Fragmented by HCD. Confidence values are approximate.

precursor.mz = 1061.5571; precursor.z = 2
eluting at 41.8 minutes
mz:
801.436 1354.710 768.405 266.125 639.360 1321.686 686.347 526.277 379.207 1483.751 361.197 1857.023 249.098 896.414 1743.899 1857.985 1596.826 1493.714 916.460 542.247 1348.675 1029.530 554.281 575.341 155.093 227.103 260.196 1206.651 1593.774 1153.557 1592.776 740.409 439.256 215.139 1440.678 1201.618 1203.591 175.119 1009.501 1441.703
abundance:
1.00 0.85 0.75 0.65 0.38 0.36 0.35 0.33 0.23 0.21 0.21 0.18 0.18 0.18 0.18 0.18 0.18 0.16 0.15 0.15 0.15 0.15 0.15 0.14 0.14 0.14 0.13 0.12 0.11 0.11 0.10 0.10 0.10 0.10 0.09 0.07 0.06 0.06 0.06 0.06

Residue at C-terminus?
K (lysine).

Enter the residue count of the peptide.
Its length is 18 residues.

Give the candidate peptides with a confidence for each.
HQLFLEPEVLDPESVELK
Posterior probability: 99%

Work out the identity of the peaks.
260.196: y2
575.341: y5
801.436: y7
916.460: y8
1354.710: y12
1483.751: y13
1596.826: y14
1743.899: y15
266.125: b2
379.207: b3
526.277: b4
639.360: b5
768.405: b6
1206.651: b10
1321.686: b11
249.098: b2-NH3
361.197: b3-H2O
740.409: a6
227.103: internal EP
439.256: internal PEVL
542.247: internal PESVE
554.281: internal PEVLD

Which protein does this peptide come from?
Flap endonuclease 1 (FEN1, P39748), residues 280 to 297.

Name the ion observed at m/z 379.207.
The peak at m/z 379.207 is assigned to b3, which represents the first 3 residues (HQL), charge 1+.

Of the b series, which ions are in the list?
b2, b3, b4, b5, b6, b10 and b11.